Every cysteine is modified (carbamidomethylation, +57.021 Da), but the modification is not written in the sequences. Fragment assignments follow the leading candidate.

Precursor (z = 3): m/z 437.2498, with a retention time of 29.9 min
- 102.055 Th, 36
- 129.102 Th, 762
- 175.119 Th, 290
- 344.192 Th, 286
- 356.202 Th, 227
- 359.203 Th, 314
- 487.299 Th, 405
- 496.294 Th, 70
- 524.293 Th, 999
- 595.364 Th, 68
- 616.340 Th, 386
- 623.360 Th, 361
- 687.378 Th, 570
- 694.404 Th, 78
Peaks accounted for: {"175.119": "y1", "359.203": "y3", "487.299": "y4", "616.340": "y5", "687.378": "y6", "344.192": "y6++", "356.202": "b3", "524.293": "b5", "623.360": "b6", "694.404": "b7", "595.364": "a6", "102.055": "Imm-E"}
Candidate peptides:
* RQAPAVAEKSPR (confidence 99%)
Precursor error: +1.0 ppm
Intensity explained: 83%
Cleavages seen: 7 of 11
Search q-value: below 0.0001
From protein: Transcriptional regulator MvaT, P16 subunit (PP_3693, Q88GM8)
Residues: 65-76
Stretches of unproven order: R1-A3, P4-A5, S10-P11

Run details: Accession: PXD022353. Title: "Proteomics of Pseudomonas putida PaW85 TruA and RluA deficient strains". The sample analysed here came from Pseudomonas putida KT2440. Conditions of this sample: strain: PaW85 (KT2440 isogenic); material: whole cells; genotype: wild type; medium: M9 glucose + casamino acids; time: mid-log phase. Protease used: trypsin. Spectra were acquired on LTQ Orbitrap XL.